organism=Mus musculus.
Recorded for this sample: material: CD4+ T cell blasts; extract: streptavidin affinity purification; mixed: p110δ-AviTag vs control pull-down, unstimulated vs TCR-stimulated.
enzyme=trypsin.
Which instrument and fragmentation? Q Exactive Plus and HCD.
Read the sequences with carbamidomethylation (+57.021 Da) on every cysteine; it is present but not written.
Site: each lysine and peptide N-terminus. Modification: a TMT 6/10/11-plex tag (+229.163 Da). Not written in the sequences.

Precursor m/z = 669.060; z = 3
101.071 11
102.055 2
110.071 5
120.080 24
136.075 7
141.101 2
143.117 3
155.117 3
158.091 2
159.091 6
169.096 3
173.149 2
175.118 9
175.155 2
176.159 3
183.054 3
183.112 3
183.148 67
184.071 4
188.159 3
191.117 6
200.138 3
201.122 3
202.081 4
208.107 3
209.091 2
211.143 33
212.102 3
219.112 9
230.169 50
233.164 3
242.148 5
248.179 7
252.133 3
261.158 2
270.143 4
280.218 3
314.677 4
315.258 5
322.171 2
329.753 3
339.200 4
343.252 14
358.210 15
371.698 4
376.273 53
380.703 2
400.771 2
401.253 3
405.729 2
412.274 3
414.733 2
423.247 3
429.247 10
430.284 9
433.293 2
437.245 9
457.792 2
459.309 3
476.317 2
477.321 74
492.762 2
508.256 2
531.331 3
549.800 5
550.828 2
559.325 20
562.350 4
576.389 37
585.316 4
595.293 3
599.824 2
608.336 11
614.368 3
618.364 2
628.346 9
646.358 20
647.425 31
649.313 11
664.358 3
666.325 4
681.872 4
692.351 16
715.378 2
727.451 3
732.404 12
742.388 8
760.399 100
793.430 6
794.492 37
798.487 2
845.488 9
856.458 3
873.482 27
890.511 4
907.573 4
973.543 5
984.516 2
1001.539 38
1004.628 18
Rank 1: LSESNIQPIFAVTK
Reliability: confident
Modified residues: only the fixed ones | Molecular formula: C86[13C]8H155N19[15N]2O26 | Share of listed intensity explained: 78% | Cleavages seen: 13 of 13 | Source protein: Integrin beta-2 (Itgb2, P11835) | Taxon: Mus musculus | Measured neutral mass: 2004.158 Da | Residues whose order the peaks leave open: none
Peak identities: 101.07 Q immonium, 102.06 E immonium, 120.08 F immonium, 183.11 internal VT-H2O, 183.15 internal PI-CO, 184.07 internal SN-H2O, 191.12 internal FA-CO, 201.12 internal VT, 202.08 internal SN, 211.14 internal PI, 219.11 internal FA, 230.17 tag ion, 233.16 internal IF-CO, 242.15 internal IQ, 261.16 internal IF, 315.26 a1, 339.20 internal IQP, 343.25 b1, 358.21 internal PIF, 376.27 y1, 412.27 b2-H2O, 429.25 internal PIFA, 430.28 b2, 459.31 y2-H2O, 477.32 y2, 531.33 a3, 559.33 b3, 576.39 y3, 618.36 a4, 628.35 b4-H2O, 646.36 b4, 647.43 y4, 732.40 a5, 742.39 b5-H2O, 760.40 b5, 794.49 y5, 845.49 a6, 856.46 b6-NH3, 873.48 b6, 907.57 y6, 973.54 a7, 984.52 b7-NH3, 1001.54 b7, 1004.63 y7